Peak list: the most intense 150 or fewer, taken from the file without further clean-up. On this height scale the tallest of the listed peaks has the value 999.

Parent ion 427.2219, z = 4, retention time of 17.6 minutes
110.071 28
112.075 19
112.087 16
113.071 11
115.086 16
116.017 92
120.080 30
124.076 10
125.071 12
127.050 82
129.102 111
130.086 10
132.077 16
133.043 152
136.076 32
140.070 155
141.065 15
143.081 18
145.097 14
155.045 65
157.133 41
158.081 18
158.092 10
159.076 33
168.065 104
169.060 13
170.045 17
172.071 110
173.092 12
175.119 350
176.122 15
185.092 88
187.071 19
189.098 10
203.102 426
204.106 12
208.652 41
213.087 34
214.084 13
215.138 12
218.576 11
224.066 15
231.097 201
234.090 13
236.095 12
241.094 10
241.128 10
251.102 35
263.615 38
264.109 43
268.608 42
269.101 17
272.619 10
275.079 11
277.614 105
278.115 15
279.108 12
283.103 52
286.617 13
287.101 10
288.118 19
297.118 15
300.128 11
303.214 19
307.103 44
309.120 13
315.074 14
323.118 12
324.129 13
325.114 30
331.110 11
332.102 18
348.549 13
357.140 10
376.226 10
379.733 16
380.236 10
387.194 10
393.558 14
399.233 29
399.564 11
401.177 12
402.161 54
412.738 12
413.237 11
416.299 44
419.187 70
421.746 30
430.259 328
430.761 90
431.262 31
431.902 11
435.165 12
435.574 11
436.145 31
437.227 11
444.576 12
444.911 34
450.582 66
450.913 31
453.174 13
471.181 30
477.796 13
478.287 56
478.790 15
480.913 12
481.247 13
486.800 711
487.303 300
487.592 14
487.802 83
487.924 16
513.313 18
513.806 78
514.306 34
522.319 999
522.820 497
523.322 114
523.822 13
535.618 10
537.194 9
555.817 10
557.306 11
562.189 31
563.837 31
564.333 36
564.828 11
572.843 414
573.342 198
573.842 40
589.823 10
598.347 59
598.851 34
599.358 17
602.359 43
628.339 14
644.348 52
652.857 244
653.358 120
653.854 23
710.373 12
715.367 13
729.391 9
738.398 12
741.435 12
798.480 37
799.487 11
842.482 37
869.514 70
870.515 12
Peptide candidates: {"TEGNC[+57.0215]TALTRGELKR": 0.99}
Modifications: carbamidomethylation on C5
Mass error: +0.5 ppm
Matched intensity: 72%
Bond coverage: 12 of 14
Protein match: Cornulin (CRNN, Q9UBG3)
Species: Homo sapiens
Neutral mass: 1704.858 Da
Stretches of unproven order: T1-E2, G11-E12
Marked peaks: y1 175.119, y2 303.214, y3 416.299, y3(2+) 208.652, y5 602.359, y6(2+) 379.733, y7(2+) 430.259, y8(2+) 486.800, y9(2+) 522.319, y9(3+) 348.549, y10(2+) 572.843, y11(2+) 652.857, y11(3+) 435.574, b2 231.097, b3 288.118, b4 402.161, b5 562.189, y1-NH3 158.092, y6-NH3 741.435, y7-NH3 842.482, y7-NH3(2+) 421.746, y8-H2O(2+) 477.796, y8-NH3(2+) 478.287, y9-H2O(2+) 513.313, y9-NH3(2+) 513.806, y10-H2O(2+) 563.837, y10-NH3(2+) 564.333, y11-NH3(2+) 644.348, y13-H2O(2+) 729.391, b2-H2O 213.087, a2 203.102, internal TA-CO 145.097, internal EG-CO 159.076, internal EG-H2O 169.060, internal GN 172.071, internal TA 173.092, internal EG 187.071, internal LT 215.138, internal NC[+57.0215] 275.079, internal GNC[+57.0215] 332.102, immonium R-NH3 112.087, immonium C(cam) 133.043, y1+i 176.122, a2+i 204.106, y6(2+)+i 380.236, y7(2+)+i 430.761, y7(2+)+2i 431.262, y8-NH3(2+)+i 478.790, y8(2+)+i 487.303, y8(2+)+2i 487.802, y9-NH3(2+)+i 514.306, y9(2+)+i 522.820, y9(2+)+2i 523.322, y9(2+)+3i 523.822, y10(2+)+i 573.342, y10(2+)+2i 573.842, y11(2+)+i 653.358, y11(2+)+2i 653.854

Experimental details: Species of origin: Homo sapiens. The sample: material: urine; clinical group: healthy; extract: protein fraction (ultrafiltration retentate, digested); fraction: fraction 7-9; method: LC-MS/MS, Q Exactive. The technique used to fragment the peptides was HCD.